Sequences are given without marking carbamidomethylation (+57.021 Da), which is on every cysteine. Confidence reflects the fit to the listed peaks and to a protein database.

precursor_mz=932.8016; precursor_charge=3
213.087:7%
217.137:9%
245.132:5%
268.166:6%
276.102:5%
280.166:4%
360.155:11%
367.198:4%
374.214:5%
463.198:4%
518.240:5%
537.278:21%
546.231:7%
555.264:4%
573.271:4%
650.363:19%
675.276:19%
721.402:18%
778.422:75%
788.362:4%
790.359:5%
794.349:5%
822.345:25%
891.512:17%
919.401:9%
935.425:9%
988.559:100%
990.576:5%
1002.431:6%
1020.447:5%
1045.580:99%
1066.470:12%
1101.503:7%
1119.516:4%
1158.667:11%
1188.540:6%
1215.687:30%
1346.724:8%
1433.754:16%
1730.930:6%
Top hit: LMPDFWEFPTVSMGLGPLGAIYQAR
Confidence in the match: very high
Not ruled out: none
Modifications: none
Elemental formula: C131H194N30O34S2
Theoretical neutral mass: 2795.3815 Da
Mass error: +0.5 ppm
Explained intensity: 89%
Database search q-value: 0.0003
From protein: Pyruvate dehydrogenase E1 component (aceE1, A0ABY3Z6V9)
Protein positions: 197-221
Observed mass: 2795.383 Da
Explained peaks:
213.087:7% (int PD)
217.137:9% (a2)
245.132:5% (b2)
268.166:6% (int LGP)
276.102:5% (int SMG)
280.166:4% (none)
360.155:11% (int PDF)
367.198:4% (none)
374.214:5% (y3)
463.198:4% (int FWE)
518.240:5% (none)
537.278:21% (y4)
546.231:7% (int PDFW)
555.264:4% (none)
573.271:4% (int PTVSMG)
650.363:19% (y5)
675.276:19% (int PDFWE)
721.402:18% (y6)
778.422:75% (y7)
788.362:4% (none)
790.359:5% (b6)
794.349:5% (none)
822.345:25% (int PDFWEF)
891.512:17% (y8)
919.401:9% (b7)
935.425:9% (none)
988.559:100% (y9)
990.576:5% (none)
1002.431:6% (none)
1020.447:5% (none)
1045.580:99% (y10)
1066.470:12% (b8)
1101.503:7% (none)
1119.516:4% (none)
1158.667:11% (y11)
1188.540:6% (none)
1215.687:30% (y12)
1346.724:8% (y13)
1433.754:16% (y14)
1730.930:6% (y17)

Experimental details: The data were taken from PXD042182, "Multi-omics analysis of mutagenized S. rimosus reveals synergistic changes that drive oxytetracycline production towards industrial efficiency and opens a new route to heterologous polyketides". The sample was taken from Streptomyces rimosus subsp. rimosus. The sample: material: cells. The proteins underwent trypsin digestion. The measurements were made on Q Exactive HF. Processing: isotope clusters collapsed and converted to charge 1; other peaks left as measured.